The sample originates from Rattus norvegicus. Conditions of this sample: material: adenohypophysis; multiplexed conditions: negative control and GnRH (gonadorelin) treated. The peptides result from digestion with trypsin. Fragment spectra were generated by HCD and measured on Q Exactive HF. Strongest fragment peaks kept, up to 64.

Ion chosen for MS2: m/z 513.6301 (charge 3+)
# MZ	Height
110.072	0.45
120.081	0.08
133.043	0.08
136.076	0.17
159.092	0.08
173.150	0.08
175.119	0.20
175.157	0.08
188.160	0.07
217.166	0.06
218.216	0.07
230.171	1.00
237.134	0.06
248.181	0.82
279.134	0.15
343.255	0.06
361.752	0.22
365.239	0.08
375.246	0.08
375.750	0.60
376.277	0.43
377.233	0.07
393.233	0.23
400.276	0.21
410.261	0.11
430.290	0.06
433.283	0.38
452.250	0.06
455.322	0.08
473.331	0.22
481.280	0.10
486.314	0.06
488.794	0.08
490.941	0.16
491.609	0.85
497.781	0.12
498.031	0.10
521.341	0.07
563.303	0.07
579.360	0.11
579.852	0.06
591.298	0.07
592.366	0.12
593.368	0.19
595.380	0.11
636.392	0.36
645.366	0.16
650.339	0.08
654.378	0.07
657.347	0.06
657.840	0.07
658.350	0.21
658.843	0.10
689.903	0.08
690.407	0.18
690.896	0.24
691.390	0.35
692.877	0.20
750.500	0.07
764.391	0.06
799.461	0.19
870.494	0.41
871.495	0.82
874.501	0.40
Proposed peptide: (+229.16)-GFESPRPYK(+229.16), 0.90
Modifications: a TMT 6/10/11-plex tag on the N-terminus and a TMT 6/10/11-plex tag on K9; Chemical formula: C66[13C]8H113N15[15N]2O18; Calculated monoisotopic mass: 1537.8659 Da; Explained intensity: 18%; From protein: Transcription initiation factor TFIID subunit 2 (Taf2, F1LNY6)
Assignments:
* 120.081 = imm. F
* 136.076 = imm. Y
* 230.171 = cleaved tag
* 376.277 = y1
* 452.250 = b6++
* 488.794 = y6++
* 563.303 = b3
* 636.392 = y3
* 650.339 = b4